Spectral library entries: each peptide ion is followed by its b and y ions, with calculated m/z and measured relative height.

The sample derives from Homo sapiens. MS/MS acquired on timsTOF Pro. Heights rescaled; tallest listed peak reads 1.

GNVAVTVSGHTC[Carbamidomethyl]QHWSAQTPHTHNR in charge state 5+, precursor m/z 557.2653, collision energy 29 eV
[
271.140	0.443 "b3"
289.162	0.611 "y2"
381.194	0.757 "y6²⁺"
426.221	0.232 "y3"
527.268	0.546 "y4"
574.781	0.579 "y10²⁺"
761.380	0.616 "y6"
862.428	0.481 "y7"
930.919	1.000 "y15²⁺"
990.486	0.270 "y8"
1071.475	0.168 "y18²⁺"
1148.556	0.406 "y10"
]

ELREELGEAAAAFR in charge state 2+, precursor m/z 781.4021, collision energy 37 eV
[
735.378	0.908 "y7"
792.400	0.842 "y8"
905.484	0.790 "y9"
956.468	1.000 "b8"
1034.526	0.631 "y10"
1240.617	0.553 "b12"
]

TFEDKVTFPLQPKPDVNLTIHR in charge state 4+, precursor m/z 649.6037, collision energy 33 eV
[
425.262	0.761 "y3"
526.310	0.812 "y4"
639.394	0.652 "y5"
645.370	0.616 "y11²⁺"
709.399	0.717 "y12²⁺"
720.356	0.630 "b6"
753.437	0.391 "y6"
765.941	1.000 "y13²⁺"
814.468	0.725 "y14²⁺"
821.404	0.087 "b7"
852.505	0.819 "y7"
967.532	0.710 "y8"
968.472	0.551 "b8"
1064.585	0.536 "y9"
1178.609	0.761 "b10"
1192.680	0.616 "y10"
]